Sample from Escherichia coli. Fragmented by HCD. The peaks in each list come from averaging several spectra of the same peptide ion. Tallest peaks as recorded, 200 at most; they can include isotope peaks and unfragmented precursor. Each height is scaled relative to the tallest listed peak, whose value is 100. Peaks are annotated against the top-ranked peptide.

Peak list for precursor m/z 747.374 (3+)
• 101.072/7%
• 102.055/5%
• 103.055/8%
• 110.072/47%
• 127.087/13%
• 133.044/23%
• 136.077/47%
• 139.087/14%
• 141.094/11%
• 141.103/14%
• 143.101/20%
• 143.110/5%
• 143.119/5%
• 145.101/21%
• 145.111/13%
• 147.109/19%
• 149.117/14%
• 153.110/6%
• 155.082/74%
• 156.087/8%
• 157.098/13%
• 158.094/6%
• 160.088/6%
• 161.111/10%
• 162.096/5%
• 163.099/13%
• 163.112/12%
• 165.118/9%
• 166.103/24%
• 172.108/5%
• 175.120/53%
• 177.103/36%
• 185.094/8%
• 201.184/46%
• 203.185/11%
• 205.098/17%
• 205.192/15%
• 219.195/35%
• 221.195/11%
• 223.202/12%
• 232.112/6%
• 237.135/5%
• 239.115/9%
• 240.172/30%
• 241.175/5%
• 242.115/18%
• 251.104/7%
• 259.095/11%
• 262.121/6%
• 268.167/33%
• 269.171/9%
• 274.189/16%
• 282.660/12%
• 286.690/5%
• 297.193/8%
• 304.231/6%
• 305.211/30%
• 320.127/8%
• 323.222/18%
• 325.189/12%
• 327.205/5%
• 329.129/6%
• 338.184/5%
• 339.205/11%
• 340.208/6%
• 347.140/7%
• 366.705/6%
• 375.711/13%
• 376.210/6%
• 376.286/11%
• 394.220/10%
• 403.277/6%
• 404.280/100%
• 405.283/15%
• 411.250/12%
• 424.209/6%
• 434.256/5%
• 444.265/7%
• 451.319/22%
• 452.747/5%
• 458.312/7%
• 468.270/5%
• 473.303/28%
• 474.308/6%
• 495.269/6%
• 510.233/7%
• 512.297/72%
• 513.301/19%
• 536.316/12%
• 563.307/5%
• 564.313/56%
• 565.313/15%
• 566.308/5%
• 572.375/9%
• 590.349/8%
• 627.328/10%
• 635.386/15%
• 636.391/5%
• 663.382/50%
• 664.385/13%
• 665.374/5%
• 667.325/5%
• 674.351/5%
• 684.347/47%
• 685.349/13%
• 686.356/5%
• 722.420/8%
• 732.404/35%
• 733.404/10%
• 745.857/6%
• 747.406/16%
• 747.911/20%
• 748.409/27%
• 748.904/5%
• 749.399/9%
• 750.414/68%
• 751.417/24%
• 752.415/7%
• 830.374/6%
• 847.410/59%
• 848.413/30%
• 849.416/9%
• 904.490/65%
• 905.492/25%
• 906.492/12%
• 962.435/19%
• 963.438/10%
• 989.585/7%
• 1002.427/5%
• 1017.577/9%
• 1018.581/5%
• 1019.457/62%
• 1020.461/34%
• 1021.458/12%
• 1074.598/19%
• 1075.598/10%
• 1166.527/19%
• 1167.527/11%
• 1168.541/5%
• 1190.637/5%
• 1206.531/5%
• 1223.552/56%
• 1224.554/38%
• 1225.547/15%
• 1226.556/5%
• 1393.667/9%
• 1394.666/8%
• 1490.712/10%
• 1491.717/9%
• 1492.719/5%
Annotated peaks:
| m/z | ion |
|---|---|
| 110.072 | imm. H |
| 127.087 | int(PG-CO) |
| 133.044 | imm. C(cam) |
| 136.077 | imm. Y |
| 155.082 | int(PG) |
| 156.087 | int(PG) M+1 |
| 157.098 | int(SP-CO) |
| 158.094 | y1-NH3 |
| 175.120 | y1 |
| 177.103 | int(GF-CO) |
| 185.094 | int(SP) |
| 205.098 | int(GF) |
| 237.135 | int(HV) |
| 239.115 | int(TH) |
| 242.115 | int(SPG) |
| 262.121 | int(GFG) |
| 268.167 | int(PGI) |
| 269.171 | int(PGI) M+1 |
| 274.189 | y2 |
| 305.211 | cleaved tag |
| 320.127 | int(FGD) |
| 325.189 | int(PGIG) |
| 329.129 | int(C(cam)VS-H2O) |
| 338.184 | int(THV) |
| 347.140 | int(C(cam)VS) |
| 376.286 | a1 |
| 394.220 | y3-NH3 |
| 404.280 | b1 |
| 405.283 | b1 M+1 |
| 411.250 | y3 |
| 424.209 | y7 2+ |
| 495.269 | y4-NH3 |
| 510.233 | y9 2+ |
| 512.297 | y4 |
| 513.301 | y4 M+1 |
| 536.316 | a2 |
| 564.313 | b2 |
| 565.313 | b2 M+1 |
| 566.308 | b2 M+2 |
| 627.328 | y5 |
| 635.386 | a3 |
| 636.391 | a3 M+1 |
| 663.382 | b3 |
| 664.385 | b3 M+1 |
| 667.325 | y6-NH3 |
| 684.347 | y6 |
| 685.349 | y6 M+1 |
| 686.356 | y6 M+2 |
| 722.420 | a4 |
| 732.404 | b4-H2O |
| 733.404 | b4-H2O M+1 |
| 750.414 | b4 |
| 751.417 | b4 M+1 |
| 752.415 | b4 M+2 |
| 847.410 | y7 |
| 848.413 | y7 M+1 |
| 849.416 | y7 M+2 |
| 904.490 | b6 |
| 905.492 | b6 M+1 |
| 906.492 | b6 M+2 |
| 962.435 | y8 |
| 963.438 | y8 M+1 |
| 989.585 | a7 |
| 1002.427 | y9-NH3 |
| 1017.577 | b7 |
| 1018.581 | b7 M+1 |
| 1019.457 | y9 |
| 1020.461 | y9 M+1 |
| 1021.458 | y9 M+2 |
| 1074.598 | b8 |
| 1075.598 | b8 M+1 |
| 1166.527 | y10 |
| 1167.527 | y10 M+1 |
| 1168.541 | y10 M+2 |
| 1206.531 | y11-NH3 |
| 1223.552 | y11 |
| 1224.554 | y11 M+1 |
| 1225.547 | y11 M+2 |
| 1226.556 | y11 M+3 |
| 1490.712 | y14 |
| 1491.717 | y14 M+1 |
| 1492.719 | y14 M+2 |
Plausible peptides: {"(itraq8)-VC(cam)VSPGIGFGDYGDTHVR": "firm"}
Modified residues: an iTRAQ 8-plex tag on the N-terminus and carbamidomethylation on C2 | Monoisotopic mass: 2239.0999 Da | Share of listed intensity explained: 70% | Residues whose order the peaks leave open: P5-G6